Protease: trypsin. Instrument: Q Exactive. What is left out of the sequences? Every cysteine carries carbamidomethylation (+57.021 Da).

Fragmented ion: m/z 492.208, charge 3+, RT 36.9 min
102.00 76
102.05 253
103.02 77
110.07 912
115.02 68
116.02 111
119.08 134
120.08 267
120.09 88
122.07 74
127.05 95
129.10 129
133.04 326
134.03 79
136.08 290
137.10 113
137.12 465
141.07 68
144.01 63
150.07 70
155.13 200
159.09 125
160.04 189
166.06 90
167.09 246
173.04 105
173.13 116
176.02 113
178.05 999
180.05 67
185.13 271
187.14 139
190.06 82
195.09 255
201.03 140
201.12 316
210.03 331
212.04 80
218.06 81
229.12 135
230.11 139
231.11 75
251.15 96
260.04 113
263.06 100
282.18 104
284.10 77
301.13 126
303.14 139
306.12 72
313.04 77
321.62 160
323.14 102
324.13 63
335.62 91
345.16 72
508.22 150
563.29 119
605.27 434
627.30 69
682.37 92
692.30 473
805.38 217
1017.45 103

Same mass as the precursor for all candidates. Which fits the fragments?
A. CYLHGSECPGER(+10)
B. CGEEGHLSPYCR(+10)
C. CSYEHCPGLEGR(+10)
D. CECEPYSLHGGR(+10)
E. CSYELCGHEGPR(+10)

B, that is, CGEEGHLSPYCR(+10). Matched ions (b and y): 1 for A, 9 for B, 1 for C, 1 for D and 2 for E.

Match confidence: 99%
Annotation:
mz,ion
110.07,Imm-H
692.30,y5
605.27,y4
133.04,a1
136.08,Imm-Y
185.13,y1
102.05,Imm-E
805.38,y6
508.22,y3
303.14,y4++
335.62,b6++
190.06,a2
218.06,b2
345.16,y2
306.12,internal-EGH-H2O
324.13,internal-EGH